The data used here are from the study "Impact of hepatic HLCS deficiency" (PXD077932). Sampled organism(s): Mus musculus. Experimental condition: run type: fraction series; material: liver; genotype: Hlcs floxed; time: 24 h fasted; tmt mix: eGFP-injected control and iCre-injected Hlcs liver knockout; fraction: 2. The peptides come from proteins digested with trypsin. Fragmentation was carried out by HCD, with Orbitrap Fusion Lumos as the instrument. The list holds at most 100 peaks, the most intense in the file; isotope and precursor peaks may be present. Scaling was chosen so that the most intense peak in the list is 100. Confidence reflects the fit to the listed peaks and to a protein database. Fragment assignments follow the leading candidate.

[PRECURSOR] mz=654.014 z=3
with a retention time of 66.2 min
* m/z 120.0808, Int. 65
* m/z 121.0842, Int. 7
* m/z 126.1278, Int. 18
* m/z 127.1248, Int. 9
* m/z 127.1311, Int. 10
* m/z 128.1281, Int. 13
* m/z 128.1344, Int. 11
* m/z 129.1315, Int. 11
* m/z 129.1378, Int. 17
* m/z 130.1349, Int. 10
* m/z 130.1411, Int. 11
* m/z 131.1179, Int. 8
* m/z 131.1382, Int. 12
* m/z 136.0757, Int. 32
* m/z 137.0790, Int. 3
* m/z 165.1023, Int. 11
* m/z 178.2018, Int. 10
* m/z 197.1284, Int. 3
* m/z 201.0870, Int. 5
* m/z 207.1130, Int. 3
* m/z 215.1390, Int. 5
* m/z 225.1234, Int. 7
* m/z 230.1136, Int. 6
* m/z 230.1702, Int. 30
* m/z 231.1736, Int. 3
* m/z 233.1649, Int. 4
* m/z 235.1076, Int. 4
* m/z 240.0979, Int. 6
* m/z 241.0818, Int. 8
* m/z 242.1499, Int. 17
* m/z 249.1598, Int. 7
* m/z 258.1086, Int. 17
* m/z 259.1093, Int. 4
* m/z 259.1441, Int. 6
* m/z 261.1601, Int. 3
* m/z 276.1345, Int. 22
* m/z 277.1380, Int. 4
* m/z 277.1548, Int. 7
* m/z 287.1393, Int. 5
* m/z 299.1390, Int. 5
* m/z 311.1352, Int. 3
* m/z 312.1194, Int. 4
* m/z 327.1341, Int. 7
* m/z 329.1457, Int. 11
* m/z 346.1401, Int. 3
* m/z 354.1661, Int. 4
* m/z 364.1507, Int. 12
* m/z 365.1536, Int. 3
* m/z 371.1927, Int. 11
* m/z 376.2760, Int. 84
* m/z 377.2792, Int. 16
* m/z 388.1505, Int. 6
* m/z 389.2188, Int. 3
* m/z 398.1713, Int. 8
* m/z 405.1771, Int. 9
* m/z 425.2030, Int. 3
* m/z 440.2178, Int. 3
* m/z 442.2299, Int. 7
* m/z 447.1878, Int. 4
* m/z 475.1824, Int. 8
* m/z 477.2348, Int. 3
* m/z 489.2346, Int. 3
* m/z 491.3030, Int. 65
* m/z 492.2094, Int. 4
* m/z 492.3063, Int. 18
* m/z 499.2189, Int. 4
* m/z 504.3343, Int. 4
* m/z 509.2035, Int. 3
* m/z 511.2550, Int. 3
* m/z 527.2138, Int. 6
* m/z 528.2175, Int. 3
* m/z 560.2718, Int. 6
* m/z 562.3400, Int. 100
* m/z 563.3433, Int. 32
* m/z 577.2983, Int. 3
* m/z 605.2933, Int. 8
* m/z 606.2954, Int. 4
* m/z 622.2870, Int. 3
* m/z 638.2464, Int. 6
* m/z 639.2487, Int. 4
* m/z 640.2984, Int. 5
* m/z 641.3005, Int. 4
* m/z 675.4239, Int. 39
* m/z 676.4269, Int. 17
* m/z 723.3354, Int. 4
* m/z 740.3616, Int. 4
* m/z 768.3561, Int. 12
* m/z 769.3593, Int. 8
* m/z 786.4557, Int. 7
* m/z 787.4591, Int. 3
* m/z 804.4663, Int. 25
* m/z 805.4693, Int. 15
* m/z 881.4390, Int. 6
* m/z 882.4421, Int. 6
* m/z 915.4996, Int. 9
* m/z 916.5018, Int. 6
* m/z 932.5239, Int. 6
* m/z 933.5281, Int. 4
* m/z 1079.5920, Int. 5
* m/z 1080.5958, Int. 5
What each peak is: 376.28 (y1) | 491.30 (y2) | 562.34 (y3) | 675.42 (y4) | 804.47 (y5) | 932.52 (y6) | 1079.59 (y7) | 242.15 (b2) | 371.19 (b3) | 442.23 (b4) | 605.29 (b5) | 768.36 (b6) | 881.44 (b7) | 786.46 (y5-H2O) | 915.50 (y6-NH3) | 225.12 (b2-NH3) | 354.17 (b3-NH3) | 425.20 (b4-NH3) | 577.30 (a5) | 740.36 (a6) | 201.09 (internal-EA) | 207.11 (internal-AY-CO) | 230.11 (internal-QE-CO) | 233.16 (internal-IF-CO) | 235.11 (internal-AY) | 240.10 (internal-QE-H2O) | 249.16 (internal-YI-CO) | 258.11 (internal-QE) | 261.16 (internal-IF) | 276.13 (internal-FQ) | 277.15 (internal-YI) | 299.14 (internal-YY-CO) | 311.14 (internal-QEA-H2O) | 327.13 (internal-YY) | 329.15 (internal-QEA) | 346.14 (internal-EAY-H2O) | 364.15 (internal-EAY) | 389.22 (internal-IFQ) | 398.17 (internal-AYY) | 405.18 (internal-FQE) | 440.22 (internal-YYI) | 492.21 (internal-QEAY) | 511.26 (internal-AYYI) | 527.21 (internal-EAYY) | 120.08 (immonium F) | 136.08 (immonium Y) | 230.17 (tag ion) | 126.13 (reporter) | 127.12 (reporter) | 127.13 (reporter) | 128.13 (reporter) | 128.13 (reporter) | 129.13 (reporter) | 129.14 (reporter) | 130.13 (reporter) | 130.14 (reporter) | 131.14 (reporter) | 121.08 (immonium F isotope) | 137.08 (immonium Y isotope) | 231.17 (tag ion isotope) | 259.11 (internal-QE isotope) | 277.14 (internal-FQ isotope) | 365.15 (internal-EAY isotope) | 377.28 (y1 isotope) | 492.31 (y2 isotope) | 528.22 (internal-EAYY isotope) | 563.34 (y3 isotope) | 606.30 (b5 isotope) | 676.43 (y4 isotope) | 769.36 (b6 isotope) | 787.46 (y5-H2O isotope) | 805.47 (y5 isotope) | 882.44 (b7 isotope) | 916.50 (y6-NH3 isotope) | 933.53 (y6 isotope) | 1080.60 (y7 isotope)
Call: LQEAYYIFQELADK[TMT6plex] 0.99
Theoretical neutral mass: 1959.0192 Da; Matched intensity: 89%; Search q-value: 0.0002; Source protein: Coatomer subunit epsilon (Cope, O89079); Measured neutral mass: 1959.020 Da; Order taken from the database: L1-Q2